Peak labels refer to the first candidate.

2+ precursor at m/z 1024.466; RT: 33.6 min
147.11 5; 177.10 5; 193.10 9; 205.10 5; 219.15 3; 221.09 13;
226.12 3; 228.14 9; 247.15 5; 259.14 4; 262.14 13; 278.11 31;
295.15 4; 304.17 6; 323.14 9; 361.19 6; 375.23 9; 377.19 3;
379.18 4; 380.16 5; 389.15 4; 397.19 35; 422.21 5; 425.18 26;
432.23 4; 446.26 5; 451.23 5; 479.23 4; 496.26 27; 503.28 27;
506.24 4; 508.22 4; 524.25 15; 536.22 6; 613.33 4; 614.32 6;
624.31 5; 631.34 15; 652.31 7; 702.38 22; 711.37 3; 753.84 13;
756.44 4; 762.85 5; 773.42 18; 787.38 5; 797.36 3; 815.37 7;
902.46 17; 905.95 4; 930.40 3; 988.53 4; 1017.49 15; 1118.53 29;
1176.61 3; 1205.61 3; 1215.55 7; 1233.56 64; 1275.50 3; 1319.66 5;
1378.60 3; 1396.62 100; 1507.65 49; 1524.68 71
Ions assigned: {"147.11": "y1", "262.14": "y2", "446.26": "y4", "503.28": "y5", "631.34": "y6", "702.38": "y7", "773.42": "y8", "902.46": "y9", "1017.49": "y10", "1118.53": "y11", "1233.56": "y12", "1396.62": "y13", "1524.68": "y14", "221.09": "b2", "278.11": "b3", "425.18": "b4", "524.25": "b5", "652.31": "b6", "815.37": "b7", "930.40": "b8", "613.33": "y6-H2O", "614.32": "y6-NH3", "1215.55": "y12-H2O", "1378.60": "y13-H2O", "1507.65": "y14-NH3", "753.84": "y14-H2O^2", "506.24": "b5-H2O", "797.36": "b7-H2O", "193.10": "a2", "397.19": "a4", "496.26": "a5", "624.31": "a6", "787.38": "a7", "177.10": "GF-CO internal", "205.10": "GF internal", "219.15": "FV-CO internal", "228.14": "VQ internal", "247.15": "FV internal", "304.17": "GFV internal", "432.23": "GFVQ internal"}
Plausible peptides: {"GYGFVQYDTDEAAQGAIDK": "confident"}
Mods: none; Matched intensity: 87%; Backbone bonds with an ion: 16 of 18; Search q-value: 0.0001; Observed mass: 2046.917 Da; Order not shown by the fragments: G1-Y2, A16-I17

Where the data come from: Material from Arabidopsis thaliana was analysed. Experimental condition: strain: PSB-D; material: cell suspension culture. The proteins were cleaved with trypsin. The instrument used was Q Exactive.